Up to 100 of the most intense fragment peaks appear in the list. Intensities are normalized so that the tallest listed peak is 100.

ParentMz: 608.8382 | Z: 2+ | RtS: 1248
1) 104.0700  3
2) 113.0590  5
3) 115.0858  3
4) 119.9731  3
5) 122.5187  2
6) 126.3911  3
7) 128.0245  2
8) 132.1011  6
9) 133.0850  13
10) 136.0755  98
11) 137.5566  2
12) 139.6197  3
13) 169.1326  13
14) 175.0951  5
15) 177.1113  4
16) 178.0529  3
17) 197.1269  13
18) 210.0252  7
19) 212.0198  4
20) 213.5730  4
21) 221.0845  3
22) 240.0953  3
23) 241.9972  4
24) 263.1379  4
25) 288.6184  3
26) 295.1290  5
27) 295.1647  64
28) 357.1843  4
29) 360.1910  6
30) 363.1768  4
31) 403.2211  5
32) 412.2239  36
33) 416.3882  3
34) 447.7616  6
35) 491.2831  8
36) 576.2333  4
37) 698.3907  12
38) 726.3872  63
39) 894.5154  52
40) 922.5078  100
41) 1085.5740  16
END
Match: AERIGAGAPVYL - very likely
Mods: none | Theoretical neutral mass: 1215.6612 Da | Precursor mass error: +0.6 ppm | Intensity explained: 83% | Cleavages seen: 5 of 11 | Organism: Homo sapiens | Precursor neutral mass: 1215.662 Da | Residues the ladder does not order: A1-R3, I4-A8
Assigned peaks:
- 132.1011: y1
- 136.0755: Y immonium
- 169.1326: int. PV-CO
- 197.1269: int. PV
- 263.1379: int. VY
- 295.1647: y2
- 357.1843: b3
- 360.1910: int. PVY
- 403.2211: b9-H2O++
- 412.2239: b9++
- 491.2831: y4
- 698.3907: a8
- 726.3872: b8
- 894.5154: a10
- 922.5078: b10
- 1085.5740: b11

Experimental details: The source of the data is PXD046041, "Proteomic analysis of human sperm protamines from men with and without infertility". Biological source: Homo sapiens. Experimental condition: material: sperm; extract: acid-extracted protamines, gel bands of protamine 1 and 2. Digest: chymotrypsin. Instrument = Orbitrap Fusion Lumos.